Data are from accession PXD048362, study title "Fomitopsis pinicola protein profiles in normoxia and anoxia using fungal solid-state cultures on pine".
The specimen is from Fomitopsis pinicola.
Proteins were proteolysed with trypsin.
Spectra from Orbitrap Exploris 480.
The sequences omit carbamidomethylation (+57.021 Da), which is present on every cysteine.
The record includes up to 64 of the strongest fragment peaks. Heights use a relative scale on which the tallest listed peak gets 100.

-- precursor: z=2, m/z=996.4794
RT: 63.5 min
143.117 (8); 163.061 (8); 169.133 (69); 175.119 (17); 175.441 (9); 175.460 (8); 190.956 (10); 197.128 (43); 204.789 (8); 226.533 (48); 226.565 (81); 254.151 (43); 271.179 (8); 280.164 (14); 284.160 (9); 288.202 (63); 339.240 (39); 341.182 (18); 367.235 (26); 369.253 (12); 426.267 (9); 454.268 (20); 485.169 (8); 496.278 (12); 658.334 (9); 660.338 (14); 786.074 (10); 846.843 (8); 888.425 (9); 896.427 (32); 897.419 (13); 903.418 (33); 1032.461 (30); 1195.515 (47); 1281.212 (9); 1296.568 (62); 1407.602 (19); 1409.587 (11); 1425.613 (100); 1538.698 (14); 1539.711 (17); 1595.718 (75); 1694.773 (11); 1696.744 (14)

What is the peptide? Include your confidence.
LSPVGIETYENEQEDLR
Certainty: confident

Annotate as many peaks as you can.
internal PV-CO: 169.133
y1: 175.119
internal PV: 197.128
internal PVG: 254.151
y2-NH3: 271.179
b3-H2O: 280.164
internal SPV: 284.160
y2: 288.202
internal SPVG: 341.182
internal PVGI: 367.235
b5: 454.268
internal PVGIE: 496.278
y5: 660.338
y15++: 896.427
y7: 903.418
y8: 1032.461
y9: 1195.515
y10: 1296.568
y11-H2O: 1407.602
y11: 1425.613
y12: 1538.698
y12 isotope: 1539.711
y13: 1595.718
y14: 1694.773

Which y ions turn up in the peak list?
y1, y2, y5, y7, y8, y9, y10, y11, y12, y13, y14 and y15.

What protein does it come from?
Epoxide hydrolase N-terminal domain-containing protein (FOMPIDRAFT_1030016, S8FI21, Fomitopsis schrenkii), residues 37 to 53.

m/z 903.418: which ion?
The ion y7 accounts for m/z 903.418: the last 7 residues (NEQEDLR), charge 1+.

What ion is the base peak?
Ion: y11. m/z: 1425.613. Corresponds to the last 11 residues (ETYENEQEDLR), charge 1+.